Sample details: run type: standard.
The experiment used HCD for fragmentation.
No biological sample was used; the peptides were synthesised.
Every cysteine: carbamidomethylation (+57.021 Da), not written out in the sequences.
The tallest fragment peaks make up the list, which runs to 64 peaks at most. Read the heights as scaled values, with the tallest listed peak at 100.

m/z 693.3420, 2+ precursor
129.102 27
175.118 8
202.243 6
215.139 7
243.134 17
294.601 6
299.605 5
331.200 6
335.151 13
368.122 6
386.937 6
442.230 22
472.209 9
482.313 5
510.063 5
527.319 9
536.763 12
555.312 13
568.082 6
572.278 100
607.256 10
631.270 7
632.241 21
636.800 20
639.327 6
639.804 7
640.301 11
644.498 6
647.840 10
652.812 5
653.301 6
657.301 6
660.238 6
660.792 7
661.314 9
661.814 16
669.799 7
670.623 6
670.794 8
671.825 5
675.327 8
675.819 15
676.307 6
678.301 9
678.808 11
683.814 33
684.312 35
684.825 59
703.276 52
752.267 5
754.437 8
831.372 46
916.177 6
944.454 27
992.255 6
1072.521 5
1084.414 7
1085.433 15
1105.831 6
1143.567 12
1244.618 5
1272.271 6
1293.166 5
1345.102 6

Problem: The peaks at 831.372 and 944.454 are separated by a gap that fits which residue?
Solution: They sit 113.082 apart, and that matches leucine or isoleucine (L/I) (residue mass 113.084).

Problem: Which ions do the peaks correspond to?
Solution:
  175.12 y(1)
  335.15 y(2)
  472.21 y(3)
  632.24 y(4)
  703.28 y(5)
  831.37 y(6)
  944.45 y(7)
  1072.52 y(8)
  536.76 y(8)^2
  1143.57 y(9)
  572.28 y(9)^2
  636.80 y(10)^2
  243.13 b(2)
  442.23 b(4)
  555.31 b(5)
  754.44 b(7)
  215.14 a(2)
  527.32 a(5)
  684.83 p-NH3^2

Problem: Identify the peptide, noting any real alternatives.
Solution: LEAQLKACHCR
Estimated confidence: 99%